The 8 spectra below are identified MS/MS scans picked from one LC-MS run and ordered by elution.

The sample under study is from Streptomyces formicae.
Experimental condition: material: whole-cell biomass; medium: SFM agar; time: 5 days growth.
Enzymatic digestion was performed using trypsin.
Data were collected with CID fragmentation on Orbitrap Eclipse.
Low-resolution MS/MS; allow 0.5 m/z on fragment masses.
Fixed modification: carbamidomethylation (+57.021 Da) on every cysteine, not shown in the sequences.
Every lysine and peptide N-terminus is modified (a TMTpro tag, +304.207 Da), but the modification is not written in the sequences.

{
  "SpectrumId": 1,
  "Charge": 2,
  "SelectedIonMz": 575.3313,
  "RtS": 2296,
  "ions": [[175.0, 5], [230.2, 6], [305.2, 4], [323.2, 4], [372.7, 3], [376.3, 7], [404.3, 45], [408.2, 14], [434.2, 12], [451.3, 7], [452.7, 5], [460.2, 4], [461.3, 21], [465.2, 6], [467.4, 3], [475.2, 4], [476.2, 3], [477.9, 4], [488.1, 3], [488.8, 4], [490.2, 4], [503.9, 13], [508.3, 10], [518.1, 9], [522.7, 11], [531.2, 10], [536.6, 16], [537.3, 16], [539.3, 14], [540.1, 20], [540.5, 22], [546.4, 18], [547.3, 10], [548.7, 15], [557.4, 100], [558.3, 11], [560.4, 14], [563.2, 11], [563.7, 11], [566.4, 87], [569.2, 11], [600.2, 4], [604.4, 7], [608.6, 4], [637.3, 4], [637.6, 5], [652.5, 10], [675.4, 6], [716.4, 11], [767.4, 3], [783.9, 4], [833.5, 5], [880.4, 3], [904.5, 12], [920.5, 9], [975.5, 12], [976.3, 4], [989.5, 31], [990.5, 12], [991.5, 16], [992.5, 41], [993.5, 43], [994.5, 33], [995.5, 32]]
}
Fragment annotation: {"175.0": "y1 +R", "475.2": "y5", "546.4": "y6 +A", "323.2": "y7^2 +V", "716.4": "y8 +A", "434.2": "b1 +E", "604.4": "b3 +AV", "675.4": "b4 +A", "833.5": "b6 +SA", "904.5": "b7 +A", "975.5": "b8 +A", "566.4": "prec-18^2"}
Potential peptides:
  EAVASAAAR (confidence 99%)
Protein match: Ribose operon repressor (KY5_7879c, A0A291QMZ3)

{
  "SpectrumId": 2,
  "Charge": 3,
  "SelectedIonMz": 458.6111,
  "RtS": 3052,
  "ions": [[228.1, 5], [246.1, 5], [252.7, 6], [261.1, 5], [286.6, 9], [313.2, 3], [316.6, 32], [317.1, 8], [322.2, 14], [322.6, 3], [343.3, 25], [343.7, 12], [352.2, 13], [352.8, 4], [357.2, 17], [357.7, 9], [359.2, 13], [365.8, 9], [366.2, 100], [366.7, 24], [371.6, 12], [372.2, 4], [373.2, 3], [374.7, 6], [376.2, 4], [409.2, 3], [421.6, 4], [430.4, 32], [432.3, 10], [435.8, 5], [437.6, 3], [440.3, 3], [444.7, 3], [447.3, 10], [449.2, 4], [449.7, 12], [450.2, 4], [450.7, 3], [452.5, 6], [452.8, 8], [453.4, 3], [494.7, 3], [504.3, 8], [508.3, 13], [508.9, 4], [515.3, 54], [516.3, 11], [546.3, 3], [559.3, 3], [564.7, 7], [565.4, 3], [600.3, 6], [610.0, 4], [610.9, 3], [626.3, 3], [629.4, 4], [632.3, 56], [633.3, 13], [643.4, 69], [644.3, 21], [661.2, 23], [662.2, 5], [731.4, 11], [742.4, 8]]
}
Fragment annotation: {"246.1": "y2 +AR", "359.2": "y3 +I", "515.3": "y5 +GV", "643.4": "y6 +Q", "322.2": "y6^2", "742.4": "y7 +V", "371.6": "y7^2", "435.8": "y8^2 +Q", "376.2": "b1 +A", "504.3": "b2 +Q", "632.3": "b3 +Q", "316.6": "b3^2", "731.4": "b4 +V", "366.2": "b4^2", "430.4": "b5^2 +Q", "508.3": "b7^2 +GV", "228.1": "y2-18", "440.3": "y4-18", "449.7": "b6-18^2", "516.3": "y5 M+1", "633.3": "b3 M+1", "644.3": "y6 M+1"}
Potential peptides:
  AQQVQGVIAR (confidence 99%)
Protein match: Formaldehyde dehydrogenase MscR, NAD/mycothiol-dependent / S-nitrosomycothiol reductase MscR (KY5_7790, A0A291QMM6)

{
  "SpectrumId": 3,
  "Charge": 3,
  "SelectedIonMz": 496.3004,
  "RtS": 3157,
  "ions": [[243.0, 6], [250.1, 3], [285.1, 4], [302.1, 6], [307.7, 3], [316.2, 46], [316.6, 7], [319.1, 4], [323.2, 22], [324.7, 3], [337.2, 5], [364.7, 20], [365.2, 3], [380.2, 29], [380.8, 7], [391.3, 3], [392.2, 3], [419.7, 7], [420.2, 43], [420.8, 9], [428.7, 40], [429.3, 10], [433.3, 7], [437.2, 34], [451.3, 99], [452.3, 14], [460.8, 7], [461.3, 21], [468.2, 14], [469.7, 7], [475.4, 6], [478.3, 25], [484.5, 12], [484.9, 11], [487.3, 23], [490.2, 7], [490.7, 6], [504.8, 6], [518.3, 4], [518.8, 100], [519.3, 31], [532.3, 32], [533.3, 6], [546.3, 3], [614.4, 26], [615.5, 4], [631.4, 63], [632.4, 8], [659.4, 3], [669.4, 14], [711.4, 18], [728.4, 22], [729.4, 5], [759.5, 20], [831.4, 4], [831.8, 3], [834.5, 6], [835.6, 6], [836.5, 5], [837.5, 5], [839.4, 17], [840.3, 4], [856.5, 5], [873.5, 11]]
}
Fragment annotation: {"451.3": "y1 +K", "614.4": "y2 +Y", "728.4": "y3 +N", "364.7": "y3^2", "856.5": "y4 +Q", "428.7": "y4^2", "478.3": "y5^2 +V", "532.3": "b2 +QV", "631.4": "b3 +V", "316.2": "b3^2", "759.5": "b4 +Q", "380.2": "b4^2", "873.5": "b5 +N", "437.2": "b5^2", "518.8": "b6^2 +Y", "711.4": "y3-17", "839.4": "y4-17", "452.3": "y1 M+1", "533.3": "b2 M+1", "615.5": "y2 M+1", "632.4": "b3 M+1", "729.4": "y3 M+1", "840.3": "y4-17 M+1"}
Potential peptides:
  QVVQNYK (confidence 99%)
Protein match: Myo-inositol 2-dehydrogenase (KY5_0161c, A0A291Q0G0)

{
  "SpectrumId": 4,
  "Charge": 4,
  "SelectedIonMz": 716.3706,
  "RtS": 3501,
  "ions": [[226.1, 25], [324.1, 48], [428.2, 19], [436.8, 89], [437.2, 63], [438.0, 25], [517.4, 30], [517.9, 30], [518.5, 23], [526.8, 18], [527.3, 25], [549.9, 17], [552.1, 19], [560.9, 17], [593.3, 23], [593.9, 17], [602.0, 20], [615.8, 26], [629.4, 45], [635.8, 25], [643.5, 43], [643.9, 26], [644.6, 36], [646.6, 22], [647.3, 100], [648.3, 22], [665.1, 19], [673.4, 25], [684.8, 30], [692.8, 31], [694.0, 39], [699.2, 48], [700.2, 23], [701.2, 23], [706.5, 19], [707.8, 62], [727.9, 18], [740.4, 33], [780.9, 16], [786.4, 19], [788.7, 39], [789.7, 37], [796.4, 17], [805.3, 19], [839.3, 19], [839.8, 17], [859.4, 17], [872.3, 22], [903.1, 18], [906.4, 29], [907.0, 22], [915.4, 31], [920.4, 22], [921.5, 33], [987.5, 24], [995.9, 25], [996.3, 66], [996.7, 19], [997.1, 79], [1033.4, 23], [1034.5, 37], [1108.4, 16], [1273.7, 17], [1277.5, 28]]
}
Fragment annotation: {"647.3": "y3 +PVK", "324.1": "y3^2", "436.8": "y5^2 +PQ", "593.3": "y8^2 +DPT", "643.9": "y9^2 +T", "786.4": "y12^2 +QGV", "915.4": "y15^2 +SGD", "805.3": "b5", "920.4": "b6 +D", "1033.4": "b7 +I", "788.7": "b13^2", "839.3": "b14^2 +T", "996.3": "b17^2 +DPT", "1108.4": "b19^2 +PQ", "629.4": "y3-18", "673.4": "b4-18", "872.3": "y14^2 or y5", "648.3": "y3 M+1"}
Potential peptides:
  GVDDNDISGDQGVTDPTPQPVK (confidence 90%)
Protein match: Putative secreted protein (KY5_5925c, A0A291QHM0)

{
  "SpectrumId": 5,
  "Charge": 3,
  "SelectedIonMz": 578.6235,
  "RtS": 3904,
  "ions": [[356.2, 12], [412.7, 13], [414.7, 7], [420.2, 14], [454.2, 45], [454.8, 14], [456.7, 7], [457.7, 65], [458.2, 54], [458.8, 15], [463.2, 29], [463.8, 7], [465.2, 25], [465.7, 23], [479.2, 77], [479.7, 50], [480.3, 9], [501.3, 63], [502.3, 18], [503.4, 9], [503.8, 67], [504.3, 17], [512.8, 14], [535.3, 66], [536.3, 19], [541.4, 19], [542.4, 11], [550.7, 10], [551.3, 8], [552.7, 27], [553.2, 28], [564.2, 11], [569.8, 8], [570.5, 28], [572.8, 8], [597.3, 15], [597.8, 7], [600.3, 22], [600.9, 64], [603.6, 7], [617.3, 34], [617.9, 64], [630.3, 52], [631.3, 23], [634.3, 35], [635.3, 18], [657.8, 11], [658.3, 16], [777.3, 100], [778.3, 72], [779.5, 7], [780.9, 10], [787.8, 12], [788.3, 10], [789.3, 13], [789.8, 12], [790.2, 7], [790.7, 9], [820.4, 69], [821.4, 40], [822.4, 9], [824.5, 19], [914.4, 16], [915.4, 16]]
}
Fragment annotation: {"501.3": "y4", "630.3": "y5 +E", "777.3": "y6 +F", "914.4": "y7 +H", "457.7": "y7^2", "550.7": "y8^2 +W", "600.3": "y9^2 +V", "658.3": "y10^2 +D", "420.2": "b1 +D", "535.3": "b2 +D", "634.3": "b3 +V", "820.4": "b4 +W", "479.2": "b5^2 +H", "553.2": "b6^2 +F", "617.3": "b7^2 +E", "780.9": "b10^2 +PTQ", "572.8": "prec-18^3", "502.3": "y4 M+1", "536.3": "b2 M+1", "631.3": "y5 M+1", "635.3": "b3 M+1", "821.4": "b4 M+1"}
Potential peptides:
  DDVWHFEPTQR (confidence 99%)
Protein match: Aminopeptidase N (KY5_2782, A0A291Q7N3)

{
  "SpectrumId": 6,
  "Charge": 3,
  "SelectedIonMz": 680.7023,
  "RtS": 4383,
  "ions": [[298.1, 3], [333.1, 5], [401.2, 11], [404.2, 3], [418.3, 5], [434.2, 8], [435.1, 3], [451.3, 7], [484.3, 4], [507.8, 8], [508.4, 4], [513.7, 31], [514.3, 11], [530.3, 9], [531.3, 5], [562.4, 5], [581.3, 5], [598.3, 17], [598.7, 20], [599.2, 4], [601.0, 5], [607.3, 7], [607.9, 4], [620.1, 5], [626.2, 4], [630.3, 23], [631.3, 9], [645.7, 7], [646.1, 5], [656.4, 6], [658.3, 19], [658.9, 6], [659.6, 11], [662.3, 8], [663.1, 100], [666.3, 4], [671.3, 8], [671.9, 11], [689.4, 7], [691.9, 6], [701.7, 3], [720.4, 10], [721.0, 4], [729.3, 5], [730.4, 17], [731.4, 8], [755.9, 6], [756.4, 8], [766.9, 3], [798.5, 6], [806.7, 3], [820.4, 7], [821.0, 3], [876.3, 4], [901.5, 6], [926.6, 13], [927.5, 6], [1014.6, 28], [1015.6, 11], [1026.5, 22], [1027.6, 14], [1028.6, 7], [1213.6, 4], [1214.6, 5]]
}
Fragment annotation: {"401.2": "y3 +PER", "530.3": "y4 +E", "658.3": "y6 +GA", "729.3": "y7 +A", "1026.5": "y10 +PEA", "513.7": "y10^2", "418.3": "b1 +I", "689.4": "b4 +IGT", "901.5": "b6 +PD", "1014.6": "b7 +I", "656.4": "b10^2 +PEA", "691.9": "b11^2 +A", "720.4": "b12^2 +G", "756.4": "b13^2 +A", "820.4": "b14^2 +E", "671.3": "b4-18", "1015.6": "b7 M+1", "1027.6": "y10 M+1"}
Potential peptides:
  IIGTPDIPEAAGAEPER (confidence 99%)
Protein match: Lipoprotein signal peptidase (lspA, A0A291Q636)

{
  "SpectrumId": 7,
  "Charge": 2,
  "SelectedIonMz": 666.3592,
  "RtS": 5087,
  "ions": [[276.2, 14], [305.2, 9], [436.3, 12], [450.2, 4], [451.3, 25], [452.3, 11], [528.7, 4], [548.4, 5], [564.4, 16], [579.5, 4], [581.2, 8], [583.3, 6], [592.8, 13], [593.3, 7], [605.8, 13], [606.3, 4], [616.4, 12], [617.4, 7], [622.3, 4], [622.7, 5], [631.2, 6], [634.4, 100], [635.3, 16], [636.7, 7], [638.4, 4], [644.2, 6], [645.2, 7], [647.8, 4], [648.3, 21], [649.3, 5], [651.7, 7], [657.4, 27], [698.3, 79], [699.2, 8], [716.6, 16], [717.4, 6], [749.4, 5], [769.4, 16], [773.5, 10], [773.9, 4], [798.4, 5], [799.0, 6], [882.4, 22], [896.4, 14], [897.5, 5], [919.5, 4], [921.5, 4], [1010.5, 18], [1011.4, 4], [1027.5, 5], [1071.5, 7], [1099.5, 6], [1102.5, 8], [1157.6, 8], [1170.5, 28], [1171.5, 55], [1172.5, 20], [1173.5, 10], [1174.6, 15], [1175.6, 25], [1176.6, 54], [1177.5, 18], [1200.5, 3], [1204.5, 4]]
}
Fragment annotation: {"450.2": "y3 +QFR", "634.4": "y5 +AI", "749.4": "y6 +D", "896.4": "y7 +F", "436.3": "b1 +M", "583.3": "b2 +F", "698.3": "b3 +D", "769.4": "b4 +A", "882.4": "b5 +I", "1010.5": "b6 +Q", "1157.6": "b7 +F", "305.2": "y2-17", "616.4": "y5-18", "657.4": "prec-18^2", "635.3": "y5 M+1", "699.2": "b3 M+1", "897.5": "y7 M+1", "1011.4": "b6 M+1"}
Potential peptides:
  MFDAIQFR (confidence 99%)
Protein match: Ornithine carbamoyltransferase (KY5_6118, A0A291QHZ9)

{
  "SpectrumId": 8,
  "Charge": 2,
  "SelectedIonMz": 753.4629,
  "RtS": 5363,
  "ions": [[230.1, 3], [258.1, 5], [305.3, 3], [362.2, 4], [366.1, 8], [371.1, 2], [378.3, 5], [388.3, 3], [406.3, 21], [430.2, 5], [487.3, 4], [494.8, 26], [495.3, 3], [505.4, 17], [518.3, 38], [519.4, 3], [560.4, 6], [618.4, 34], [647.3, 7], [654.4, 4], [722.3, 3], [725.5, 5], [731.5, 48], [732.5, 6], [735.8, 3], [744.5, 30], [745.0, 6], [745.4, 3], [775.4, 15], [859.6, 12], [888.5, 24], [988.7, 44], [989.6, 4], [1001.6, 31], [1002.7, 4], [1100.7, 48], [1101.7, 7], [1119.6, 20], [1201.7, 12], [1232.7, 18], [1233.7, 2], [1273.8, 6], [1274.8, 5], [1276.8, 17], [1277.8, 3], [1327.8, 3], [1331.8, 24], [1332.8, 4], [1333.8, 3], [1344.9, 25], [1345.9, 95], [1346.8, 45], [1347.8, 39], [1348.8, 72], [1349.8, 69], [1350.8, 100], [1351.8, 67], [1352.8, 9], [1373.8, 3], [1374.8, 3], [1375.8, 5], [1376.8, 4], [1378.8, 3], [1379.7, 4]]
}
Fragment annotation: {"518.3": "y4", "647.3": "y5 +E", "775.4": "y6 +Q", "388.3": "y6^2", "888.5": "y7 +I", "1001.6": "y8 +L", "1100.7": "y9 +V", "406.3": "b1 +T", "505.4": "b2 +V", "618.4": "b3 +L", "731.5": "b4 +I", "859.6": "b5 +Q", "988.7": "b6 +E", "1119.6": "b7 +M", "1232.7": "b8 +I", "1331.8": "b9 +V", "487.3": "b2-18", "378.3": "a1", "744.5": "prec-18^2", "519.4": "y4 M+1", "732.5": "b4 M+1", "989.6": "b6 M+1", "1002.7": "y8 M+1", "1233.7": "b8 M+1", "1332.8": "b9 M+1"}
Potential peptides:
  TVLIQEMIVR (confidence 90%)
  GRRTIATITGR (confidence 5%)
The evidence is split between these peptides.